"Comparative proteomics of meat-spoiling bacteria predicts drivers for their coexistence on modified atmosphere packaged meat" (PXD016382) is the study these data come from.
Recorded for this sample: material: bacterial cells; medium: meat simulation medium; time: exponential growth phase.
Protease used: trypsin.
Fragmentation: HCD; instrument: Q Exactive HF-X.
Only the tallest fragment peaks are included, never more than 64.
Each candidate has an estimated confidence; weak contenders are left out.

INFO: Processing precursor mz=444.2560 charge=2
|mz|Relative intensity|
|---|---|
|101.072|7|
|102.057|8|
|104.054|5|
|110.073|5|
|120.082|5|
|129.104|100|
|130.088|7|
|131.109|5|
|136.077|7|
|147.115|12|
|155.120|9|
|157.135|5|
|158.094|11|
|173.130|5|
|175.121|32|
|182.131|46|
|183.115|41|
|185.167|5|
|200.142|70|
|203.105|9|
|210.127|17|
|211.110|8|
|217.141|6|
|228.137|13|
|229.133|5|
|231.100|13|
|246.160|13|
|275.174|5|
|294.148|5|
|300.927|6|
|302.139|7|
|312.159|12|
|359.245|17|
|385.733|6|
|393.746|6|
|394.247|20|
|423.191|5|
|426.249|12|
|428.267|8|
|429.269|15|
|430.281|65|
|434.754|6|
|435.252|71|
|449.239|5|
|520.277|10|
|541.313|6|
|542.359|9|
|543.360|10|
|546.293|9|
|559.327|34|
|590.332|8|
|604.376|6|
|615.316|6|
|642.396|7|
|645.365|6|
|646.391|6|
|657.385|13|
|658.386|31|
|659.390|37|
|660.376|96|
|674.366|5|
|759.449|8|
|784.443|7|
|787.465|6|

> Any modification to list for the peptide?
No, nothing to report.

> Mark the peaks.
y1 +R at 175.121; y2 +A at 246.160; y3 +L at 359.245; y4 +A at 430.281; y5 +E at 559.327; y6 +T at 660.376; y7 +V at 759.449; b2 +QV at 228.137; y1-NH3 at 158.094; y2-NH3 at 229.133; y5-H2O at 541.313; b2-H2O at 210.127; b2-NH3 at 211.110; b3-NH3 at 312.159; a1 at 101.072; a2 at 200.142; prec-H2O++ at 435.252; TE-CO internal at 203.105; TE internal at 231.100; TEA internal at 302.139; immonium E at 102.057

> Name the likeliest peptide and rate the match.
QVTEALAR
Estimated confidence: 0.99

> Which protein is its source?
Phosphoglucomutase (KII88_03315, A0AB35FYM2, Leuconostoc gelidum), residues 64 to 71 (not unique: other genes encoding it, 3).

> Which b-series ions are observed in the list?
b2.

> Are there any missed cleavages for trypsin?
None present.

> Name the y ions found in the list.
y1, y2, y3, y4, y5, y6 and y7.